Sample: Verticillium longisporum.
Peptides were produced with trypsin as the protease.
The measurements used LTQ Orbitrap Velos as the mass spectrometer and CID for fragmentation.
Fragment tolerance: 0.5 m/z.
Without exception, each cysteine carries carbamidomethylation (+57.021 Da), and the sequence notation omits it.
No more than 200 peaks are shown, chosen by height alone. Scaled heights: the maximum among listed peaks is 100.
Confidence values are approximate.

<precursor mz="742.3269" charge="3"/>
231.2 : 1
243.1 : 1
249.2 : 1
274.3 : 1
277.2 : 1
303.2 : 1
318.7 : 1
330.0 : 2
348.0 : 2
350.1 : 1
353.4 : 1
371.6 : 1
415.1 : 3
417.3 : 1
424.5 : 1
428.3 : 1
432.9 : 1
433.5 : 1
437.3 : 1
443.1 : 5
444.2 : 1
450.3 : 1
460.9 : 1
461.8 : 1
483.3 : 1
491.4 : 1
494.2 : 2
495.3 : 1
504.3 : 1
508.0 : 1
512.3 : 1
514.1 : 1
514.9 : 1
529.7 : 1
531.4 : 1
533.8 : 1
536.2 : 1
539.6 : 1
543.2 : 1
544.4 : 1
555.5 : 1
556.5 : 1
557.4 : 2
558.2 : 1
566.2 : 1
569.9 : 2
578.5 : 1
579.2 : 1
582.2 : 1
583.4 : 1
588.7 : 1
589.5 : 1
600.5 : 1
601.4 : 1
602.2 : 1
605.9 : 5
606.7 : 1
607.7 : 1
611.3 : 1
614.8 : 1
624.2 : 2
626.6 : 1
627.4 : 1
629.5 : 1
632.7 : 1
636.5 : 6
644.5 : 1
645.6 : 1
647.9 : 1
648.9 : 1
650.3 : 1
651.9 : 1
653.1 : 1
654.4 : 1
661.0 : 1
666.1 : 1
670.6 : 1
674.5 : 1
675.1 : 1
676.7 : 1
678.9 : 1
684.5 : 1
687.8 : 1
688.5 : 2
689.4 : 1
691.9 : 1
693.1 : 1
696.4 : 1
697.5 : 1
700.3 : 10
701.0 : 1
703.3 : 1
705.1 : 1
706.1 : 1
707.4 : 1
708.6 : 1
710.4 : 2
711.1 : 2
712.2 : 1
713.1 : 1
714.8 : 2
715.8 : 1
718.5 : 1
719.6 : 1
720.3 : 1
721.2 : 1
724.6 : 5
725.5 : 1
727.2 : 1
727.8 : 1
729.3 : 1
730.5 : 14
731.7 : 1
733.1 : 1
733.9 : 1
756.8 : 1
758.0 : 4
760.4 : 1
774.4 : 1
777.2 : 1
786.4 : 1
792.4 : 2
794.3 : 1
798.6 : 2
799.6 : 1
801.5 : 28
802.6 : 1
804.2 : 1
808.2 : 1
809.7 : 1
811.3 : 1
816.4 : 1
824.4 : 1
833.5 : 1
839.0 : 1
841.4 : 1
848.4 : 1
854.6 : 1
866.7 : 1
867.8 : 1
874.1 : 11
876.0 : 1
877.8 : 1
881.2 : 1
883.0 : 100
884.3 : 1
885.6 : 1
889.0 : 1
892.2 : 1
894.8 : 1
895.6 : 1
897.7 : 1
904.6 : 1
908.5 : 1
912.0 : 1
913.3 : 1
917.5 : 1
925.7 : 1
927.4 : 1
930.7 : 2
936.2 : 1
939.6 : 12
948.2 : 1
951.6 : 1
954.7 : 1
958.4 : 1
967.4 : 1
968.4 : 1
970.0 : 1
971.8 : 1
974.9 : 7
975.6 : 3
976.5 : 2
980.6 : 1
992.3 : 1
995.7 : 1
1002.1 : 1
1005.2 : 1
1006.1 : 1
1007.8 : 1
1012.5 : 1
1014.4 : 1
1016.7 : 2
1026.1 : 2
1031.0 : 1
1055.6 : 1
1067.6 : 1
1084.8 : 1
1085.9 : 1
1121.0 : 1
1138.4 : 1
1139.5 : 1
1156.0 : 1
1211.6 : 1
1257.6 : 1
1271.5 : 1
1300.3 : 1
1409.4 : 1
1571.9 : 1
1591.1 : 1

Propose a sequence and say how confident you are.
EFAIYSDKPCTDGSCGYVR
P(correct): 99%

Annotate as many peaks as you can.
y4 (494.2), y11 2+ (636.5), y12 2+ (700.3), y13 2+ (758.0), y14 2+ (801.5), y15 2+ (883.0), y16 2+ (939.6), y17 2+ (974.9), b3 (348.0), y14-H2O 2+ (792.4), y15-H2O 2+ (874.1), b3-H2O (330.0), b4-H2O (443.1), b4-H2O isotope (444.2), y4 isotope (495.3)